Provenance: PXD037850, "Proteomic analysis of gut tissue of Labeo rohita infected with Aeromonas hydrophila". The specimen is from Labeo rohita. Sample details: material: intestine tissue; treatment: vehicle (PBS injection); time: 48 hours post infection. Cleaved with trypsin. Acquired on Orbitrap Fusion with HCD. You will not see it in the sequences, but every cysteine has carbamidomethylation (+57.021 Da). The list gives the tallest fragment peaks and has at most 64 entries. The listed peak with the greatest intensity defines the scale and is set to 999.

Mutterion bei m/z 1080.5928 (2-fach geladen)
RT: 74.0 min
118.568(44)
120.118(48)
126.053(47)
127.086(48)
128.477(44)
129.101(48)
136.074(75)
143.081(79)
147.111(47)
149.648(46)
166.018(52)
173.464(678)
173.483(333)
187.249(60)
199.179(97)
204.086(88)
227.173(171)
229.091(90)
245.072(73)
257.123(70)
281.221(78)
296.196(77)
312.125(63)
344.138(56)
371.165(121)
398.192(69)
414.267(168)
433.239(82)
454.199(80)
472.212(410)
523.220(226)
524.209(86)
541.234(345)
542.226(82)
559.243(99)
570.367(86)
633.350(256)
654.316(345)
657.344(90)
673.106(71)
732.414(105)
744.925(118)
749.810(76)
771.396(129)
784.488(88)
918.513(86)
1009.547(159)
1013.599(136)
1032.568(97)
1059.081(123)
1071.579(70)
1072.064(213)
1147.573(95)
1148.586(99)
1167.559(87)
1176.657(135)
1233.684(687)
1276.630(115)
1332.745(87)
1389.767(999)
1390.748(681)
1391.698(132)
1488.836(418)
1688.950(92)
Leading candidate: [+43.0058]-VNNTSLVGVGYTQTLRPGIK - 0.90
Modified residues: carbamylation on the N-terminus
Elemental formula: C94H158N28O30
Theoretical neutral mass: 2159.1699 Da
Precursor mass error: +0.5 ppm
Matched intensity: 55%
Bonds covered: 15 of 19
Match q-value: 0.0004
Observed mass: 2159.171 Da
Order not shown by the fragments: T12-Q13, T14-L15, P17-I19
Matched peaks:
118.568(44) <unassigned>
120.118(48) <unassigned>
126.053(47) <unassigned>
127.086(48) <unassigned>
128.477(44) <unassigned>
129.101(48) <y1-H2O>
136.074(75) <imm(Y)>
143.081(79) <b1>
147.111(47) <y1>
149.648(46) <unassigned>
166.018(52) <unassigned>
173.464(678) <unassigned>
173.483(333) <unassigned>
187.249(60) <unassigned>
199.179(97) <unassigned>
204.086(88) <unassigned>
227.173(171) <unassigned>
229.091(90) <int. NN>
245.072(73) <unassigned>
257.123(70) <b2>
281.221(78) <unassigned>
296.196(77) <unassigned>
312.125(63) <unassigned>
344.138(56) <unassigned>
371.165(121) <b3>
398.192(69) <unassigned>
414.267(168) <y4>
433.239(82) <unassigned>
454.199(80) <b4-H2O>
472.212(410) <b4>
523.220(226) <unassigned>
524.209(86) <unassigned>
541.234(345) <b5-H2O>
542.226(82) <unassigned>
559.243(99) <b5>
570.367(86) <y5>
633.350(256) <unassigned>
654.316(345) <b6-H2O>
657.344(90) <unassigned>
673.106(71) <unassigned>
732.414(105) <unassigned>
744.925(118) <y14++>
749.810(76) <unassigned>
771.396(129) <b7>
784.488(88) <y7>
918.513(86) <unassigned>
1009.547(159) <y19++>
1013.599(136) <y9>
1032.568(97) <unassigned>
1059.081(123) <unassigned>
1071.579(70) <parent-H2O++>
1072.064(213) <parent-NH3++>
1147.573(95) <b11>
1148.586(99) <b11 M+1>
1167.559(87) <unassigned>
1176.657(135) <y10>
1233.684(687) <y11>
1276.630(115) <unassigned>
1332.745(87) <y12>
1389.767(999) <y13>
1390.748(681) <unassigned>
1391.698(132) <unassigned>
1488.836(418) <y14>
1688.950(92) <y16>